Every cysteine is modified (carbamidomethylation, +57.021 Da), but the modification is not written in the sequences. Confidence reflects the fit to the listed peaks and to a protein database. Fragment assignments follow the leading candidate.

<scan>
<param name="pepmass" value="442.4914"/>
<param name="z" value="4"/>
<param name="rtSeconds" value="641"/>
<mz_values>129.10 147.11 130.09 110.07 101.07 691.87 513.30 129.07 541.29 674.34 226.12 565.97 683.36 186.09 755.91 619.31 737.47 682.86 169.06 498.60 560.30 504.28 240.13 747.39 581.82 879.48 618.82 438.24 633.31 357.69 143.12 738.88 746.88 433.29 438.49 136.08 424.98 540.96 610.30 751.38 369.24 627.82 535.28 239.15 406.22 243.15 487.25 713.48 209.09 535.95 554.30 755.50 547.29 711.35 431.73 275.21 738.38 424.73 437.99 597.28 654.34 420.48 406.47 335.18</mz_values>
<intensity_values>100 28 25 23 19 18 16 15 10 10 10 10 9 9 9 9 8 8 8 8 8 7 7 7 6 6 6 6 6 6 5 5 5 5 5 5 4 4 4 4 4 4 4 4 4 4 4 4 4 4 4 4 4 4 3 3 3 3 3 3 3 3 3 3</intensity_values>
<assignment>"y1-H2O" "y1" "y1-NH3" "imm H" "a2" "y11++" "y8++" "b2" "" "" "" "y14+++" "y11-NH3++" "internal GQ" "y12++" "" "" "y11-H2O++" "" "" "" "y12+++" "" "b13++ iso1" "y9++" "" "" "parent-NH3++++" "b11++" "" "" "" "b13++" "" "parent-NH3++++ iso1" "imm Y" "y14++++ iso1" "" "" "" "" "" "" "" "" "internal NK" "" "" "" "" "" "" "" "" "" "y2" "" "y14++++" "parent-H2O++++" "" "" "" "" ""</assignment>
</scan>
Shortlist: {"AGQKGYHHRTEINKK": 0.50, "AGQKGYHHRTELNKK": 0.50}
These differ only by I and L, which have the same mass.
Measured neutral mass: 1765.936 Da

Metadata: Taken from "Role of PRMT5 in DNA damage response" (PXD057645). The sample is from Homo sapiens. The digestion used trypsin. Instrument: Orbitrap Exploris 240; fragmentation: HCD.